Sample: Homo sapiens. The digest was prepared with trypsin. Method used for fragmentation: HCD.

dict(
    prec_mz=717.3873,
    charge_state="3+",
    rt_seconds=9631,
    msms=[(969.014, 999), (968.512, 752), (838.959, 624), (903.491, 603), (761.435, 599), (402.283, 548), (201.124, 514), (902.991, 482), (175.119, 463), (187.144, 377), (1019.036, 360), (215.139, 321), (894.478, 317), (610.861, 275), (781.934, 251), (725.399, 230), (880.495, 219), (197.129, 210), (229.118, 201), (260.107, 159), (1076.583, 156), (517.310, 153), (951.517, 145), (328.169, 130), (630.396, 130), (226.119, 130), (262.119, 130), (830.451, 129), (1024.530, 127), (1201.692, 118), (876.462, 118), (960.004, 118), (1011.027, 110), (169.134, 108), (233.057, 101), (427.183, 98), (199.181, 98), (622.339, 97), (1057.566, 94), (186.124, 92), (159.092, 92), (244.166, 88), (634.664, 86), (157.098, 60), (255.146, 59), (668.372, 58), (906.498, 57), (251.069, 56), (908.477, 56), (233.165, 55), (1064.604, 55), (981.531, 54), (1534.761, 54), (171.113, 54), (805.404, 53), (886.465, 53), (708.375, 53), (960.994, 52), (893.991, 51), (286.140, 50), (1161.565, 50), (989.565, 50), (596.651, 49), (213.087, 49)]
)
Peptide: LTMQNLNDRLASYLDKVR
Conf.: possible, 50%
Lower-ranked matches: ITMQNLNDRLASYLDKVR - possible, 50%
I/L variants: identical fragment masses.
Observed mass: 2149.140 Da
Annotation for the leading candidate: y1 = 175.119, y3 = 402.283, y4 = 517.310, y5 = 630.396, y7 = 880.495, y8 = 951.517, y9 = 1064.604, y10^2 = 610.861, y11^2 = 668.372, y12^2 = 725.399, y13^2 = 781.934, y14^2 = 838.959, y15^2 = 902.991, y16^2 = 968.512, y17^2 = 1019.036, b2 = 215.139, y14-NH3^2 = 830.451, y15-H2O^2 = 893.991, y15-NH3^2 = 894.478, y16-NH3^2 = 960.004, b2-H2O = 197.129, b3-H2O = 328.169, a2 = 187.144, int(LD-CO) = 201.124, int(LD) = 229.118, int(MQ) = 260.107, y15^2 13C = 903.491, y16^2 13C = 969.014